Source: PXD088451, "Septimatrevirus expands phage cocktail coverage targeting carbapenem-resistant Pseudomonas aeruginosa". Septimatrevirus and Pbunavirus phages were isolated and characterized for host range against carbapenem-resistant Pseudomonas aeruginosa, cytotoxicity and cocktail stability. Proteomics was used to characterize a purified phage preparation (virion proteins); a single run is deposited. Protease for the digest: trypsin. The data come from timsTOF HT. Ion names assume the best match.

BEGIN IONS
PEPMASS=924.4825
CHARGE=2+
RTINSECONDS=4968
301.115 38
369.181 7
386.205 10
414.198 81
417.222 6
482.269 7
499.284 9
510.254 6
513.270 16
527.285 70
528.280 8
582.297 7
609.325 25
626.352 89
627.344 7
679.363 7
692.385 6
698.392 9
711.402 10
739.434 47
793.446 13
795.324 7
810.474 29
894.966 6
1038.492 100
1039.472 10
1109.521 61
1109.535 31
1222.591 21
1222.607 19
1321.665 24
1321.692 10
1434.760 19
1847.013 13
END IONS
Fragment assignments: 1038.492 y9, 1109.521 y10, 1222.607 y11, 1321.692 y12, 1434.760 y13, 301.115 b3, 414.198 b4, 527.285 b5, 626.352 b6, 739.434 b7, 810.474 b8, 510.254 b5-NH3, 609.325 b6-NH3, 793.446 b8-NH3, 386.205 a4
Interpretation: DNALIVIAPADYSFNPK
Conf.: 90%
Also possible: -
Mods: none
Monoisotopic mass: 1846.9465 Da
Backbone bonds with an ion: 6 of 16
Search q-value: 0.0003
Measured neutral mass: 1846.950 Da
Residues whose order the peaks leave open: D1-A3, P9-K17